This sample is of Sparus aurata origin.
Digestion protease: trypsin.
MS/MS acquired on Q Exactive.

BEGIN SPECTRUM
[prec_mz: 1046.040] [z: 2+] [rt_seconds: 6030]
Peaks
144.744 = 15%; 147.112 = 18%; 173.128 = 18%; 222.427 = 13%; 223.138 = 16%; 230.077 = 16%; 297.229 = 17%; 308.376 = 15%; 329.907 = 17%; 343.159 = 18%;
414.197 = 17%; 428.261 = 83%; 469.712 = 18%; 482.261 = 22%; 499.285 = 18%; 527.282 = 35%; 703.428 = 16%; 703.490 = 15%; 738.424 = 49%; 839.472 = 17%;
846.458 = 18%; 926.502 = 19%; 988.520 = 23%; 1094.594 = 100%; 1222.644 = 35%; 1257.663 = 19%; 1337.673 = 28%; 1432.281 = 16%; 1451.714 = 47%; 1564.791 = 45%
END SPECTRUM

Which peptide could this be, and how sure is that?
ALDNILNDQPASTPNVPGVR [very high]

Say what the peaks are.
* 230.077 = internal DN
* 343.159 = internal LDN
* 414.197 = b4
* 428.261 = y4
* 499.285 = a5
* 527.282 = b5
* 738.424 = y7
* 839.472 = y8
* 926.502 = y9
* 1094.594 = y11
* 1222.644 = y12
* 1337.673 = y13
* 1451.714 = y14

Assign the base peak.
m/z 1094.594 corresponds to y11, i.e. the last 11 residues (PASTPNVPGVR), charge 1+.

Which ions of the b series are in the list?
b4 and b5.